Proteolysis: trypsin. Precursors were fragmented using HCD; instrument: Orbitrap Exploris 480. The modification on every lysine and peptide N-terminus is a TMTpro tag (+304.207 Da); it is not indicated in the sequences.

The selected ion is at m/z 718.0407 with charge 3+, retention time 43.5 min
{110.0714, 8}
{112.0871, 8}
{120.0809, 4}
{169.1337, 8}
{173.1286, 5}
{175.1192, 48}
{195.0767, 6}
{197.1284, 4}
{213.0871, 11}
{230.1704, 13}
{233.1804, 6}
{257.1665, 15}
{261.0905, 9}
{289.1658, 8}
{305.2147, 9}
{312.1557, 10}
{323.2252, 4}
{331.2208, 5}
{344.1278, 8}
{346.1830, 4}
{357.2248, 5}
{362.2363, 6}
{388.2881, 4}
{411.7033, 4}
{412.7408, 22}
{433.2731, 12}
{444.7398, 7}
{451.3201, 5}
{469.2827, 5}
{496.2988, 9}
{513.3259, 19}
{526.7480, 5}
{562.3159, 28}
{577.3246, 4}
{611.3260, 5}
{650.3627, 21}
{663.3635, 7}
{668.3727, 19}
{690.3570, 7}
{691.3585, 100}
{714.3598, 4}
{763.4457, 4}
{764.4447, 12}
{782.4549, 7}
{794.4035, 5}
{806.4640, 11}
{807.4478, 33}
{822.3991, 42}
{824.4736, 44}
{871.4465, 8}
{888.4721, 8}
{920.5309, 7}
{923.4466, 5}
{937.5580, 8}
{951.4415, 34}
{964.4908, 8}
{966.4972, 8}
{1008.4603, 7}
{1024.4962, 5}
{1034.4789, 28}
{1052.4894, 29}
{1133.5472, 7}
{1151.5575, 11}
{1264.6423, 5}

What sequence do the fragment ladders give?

The precursor at m/z 718.0407 with charge 3+ has a neutral mass of 2151.100 Da.

y ladder as read from the C-terminus, with water plus a proton (19.018) as the base:
y1 175.1192: +156.1014 = R
y2 331.2208: +156.1016 = R
y4 577.3246: +246.1038 = a gap that could be M(+15.99) + V
y(n) 888.4721: +311.1475 = an open gap
Subtract the last y ion from the whole peptide (MH+): 1263.64 = an open gap

In the b series, reading runs from the N-terminus and begins at a proton (1.007):
b1 362.2363: +361.2290 = G with the terminal +304.21
b2 433.2731: +71.0368 = A
b3 562.3159: +129.0428 = E
b4 691.3585: +129.0426 = E
b5 822.3991: +131.0406 = M
b6 951.4415: +129.0424 = E
b7 1052.4894: +101.0479 = T
b8 1151.5575: +99.0681 = V
b9 1264.6423: +113.0848 = L/I

Combined: GAEEMETVL{311.1475}{246.1038}RR. These steps give only the mass of each gap. Mass does not tell L from I, so L stands for either.

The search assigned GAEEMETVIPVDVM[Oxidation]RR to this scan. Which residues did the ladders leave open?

PVD accounts for the 311.1475 gap (calc. 311.148).
VM[Oxidation] accounts for the 246.1038 gap (calc. 246.104).
Total: 2151.099 Da calculated, 2151.100 Da from the precursor.

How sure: 99%
Explained peaks:
immonium R-NH3 112.0871
internal PV-CO 169.1337
y1 175.1192
internal PV 197.1284
y4-CH4SO 2+ 257.1665
internal EM 261.0905
y4 2+ 289.1658
tag ion 305.2147
internal PVD 312.1557
y2 331.2208
b1 362.2363
y7-CH4SO 2+ 412.7408
b2 433.2731
y7 2+ 444.7398
y4-CH4SO 513.3259
b3 562.3159
y4 577.3246
a4 663.3635
b4 691.3585
internal PVDVM[Oxidation]R 714.3598
a5 794.4035
b5 822.3991
y7-CH4SO 824.4736
y7-NH3 871.4465
y7 888.4721
a6 923.4466
y8-CH4SO 937.5580
b6 951.4415
a7 1024.4962
b7-H2O 1034.4789
b7 1052.4894
b8-H2O 1133.5472
b8 1151.5575
b9 1264.6423